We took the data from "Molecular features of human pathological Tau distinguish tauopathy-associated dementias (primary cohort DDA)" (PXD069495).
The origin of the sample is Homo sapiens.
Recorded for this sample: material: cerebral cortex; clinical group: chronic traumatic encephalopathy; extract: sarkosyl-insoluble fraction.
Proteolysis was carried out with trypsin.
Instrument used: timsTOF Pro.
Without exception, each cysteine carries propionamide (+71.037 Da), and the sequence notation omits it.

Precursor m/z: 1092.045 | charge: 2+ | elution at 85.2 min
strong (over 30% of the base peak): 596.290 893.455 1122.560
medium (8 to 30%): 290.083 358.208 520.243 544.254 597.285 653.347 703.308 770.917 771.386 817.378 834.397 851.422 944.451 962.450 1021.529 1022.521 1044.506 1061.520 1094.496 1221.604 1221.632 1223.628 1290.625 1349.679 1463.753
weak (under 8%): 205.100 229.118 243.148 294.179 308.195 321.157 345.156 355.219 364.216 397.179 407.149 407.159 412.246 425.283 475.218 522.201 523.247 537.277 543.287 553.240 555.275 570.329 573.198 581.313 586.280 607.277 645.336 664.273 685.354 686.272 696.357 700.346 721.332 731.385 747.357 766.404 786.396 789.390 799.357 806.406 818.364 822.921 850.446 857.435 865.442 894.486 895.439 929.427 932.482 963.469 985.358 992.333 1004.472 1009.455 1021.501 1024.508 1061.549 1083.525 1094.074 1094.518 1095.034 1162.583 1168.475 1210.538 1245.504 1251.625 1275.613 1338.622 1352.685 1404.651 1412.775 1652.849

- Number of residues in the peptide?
  Its length is 20 residues.

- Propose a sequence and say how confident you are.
  DFGSLSNLQVTQPTVGMNFK (99%)

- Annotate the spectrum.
  294.18 (y2); 407.16 (b4); 520.24 (b5); 596.29 (y5); 607.28 (b6); 703.31 (b7-H2O); 806.41 (a8); 817.38 (b8-NH3); 834.40 (b8); 893.46 (y8); 932.48 (y17(2+)); 944.45 (b9-H2O); 962.45 (b9); 1004.47 (y9-NH3); 1021.50 (y9); 1044.51 (b10-NH3); 1061.52 (b10); 1083.53 (p-NH3(2+)); 1122.56 (y10); 1162.58 (b11); 1221.63 (y11); 1290.63 (b12); 1349.68 (y12)

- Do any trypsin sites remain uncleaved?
  No site was missed.

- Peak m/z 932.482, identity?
  The signal at m/z 932.482 corresponds to y17(2+), namely the last 17 residues (SLSNLQVTQPTVGMNFK), charge 2+.